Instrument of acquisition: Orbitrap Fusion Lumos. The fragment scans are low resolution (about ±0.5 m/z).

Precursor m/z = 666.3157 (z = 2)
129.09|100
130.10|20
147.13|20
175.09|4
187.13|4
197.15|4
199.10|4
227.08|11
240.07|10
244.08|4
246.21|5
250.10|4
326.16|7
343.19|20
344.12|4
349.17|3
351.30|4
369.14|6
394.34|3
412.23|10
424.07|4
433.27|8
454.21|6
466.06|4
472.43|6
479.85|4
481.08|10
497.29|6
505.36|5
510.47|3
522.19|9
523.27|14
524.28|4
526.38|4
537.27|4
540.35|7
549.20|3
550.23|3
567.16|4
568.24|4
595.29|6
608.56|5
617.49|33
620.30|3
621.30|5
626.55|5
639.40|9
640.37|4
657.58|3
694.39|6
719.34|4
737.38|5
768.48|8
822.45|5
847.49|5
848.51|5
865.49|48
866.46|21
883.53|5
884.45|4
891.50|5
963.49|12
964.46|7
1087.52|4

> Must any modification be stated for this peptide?
Yes, it has dehydration on the N-terminus and phosphorylation on S8.

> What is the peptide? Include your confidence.
[Dehydrated]-EEKPEVQS[Phospho]PVK (prob. 99%)

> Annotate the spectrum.
129.09: y1-H2O+ | 865.49: y8-H3PO4+ | 617.49: parent-H3PO4++ | 866.46: y7+ | 343.19: y3+ | 147.13: y1+ | 963.49: y8+ | 412.23: y4-H3PO4+ | 639.40: y6-H3PO4+ | 768.48: y7-H3PO4+ | 326.16: y3-NH3+ | 540.35: y5-H3PO4+ | 964.46: y8+ 13C | 497.29: y9-H3PO4++ | 694.39: b6+ | 595.29: b5+ | 246.21: y2+ | 891.50: b8-H3PO4+ | 737.38: y6+ | 822.45: b7+ | 621.30: y5-NH3+ | 719.34: y6-H2O+ | 351.30: b3-H2O+ | 640.37: y6-H3PO4+ 13C | 1087.52: b10-H3PO4+ | 620.30: y5-H2O+

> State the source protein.
(E3-independent) E2 ubiquitin-conjugating enzyme UBE2O (Ube2o, Q6ZPJ3), residues 886 to 896.

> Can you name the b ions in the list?
b5, b6 and b7.

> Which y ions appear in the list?
y1, y2, y3, y6, y7 and y8.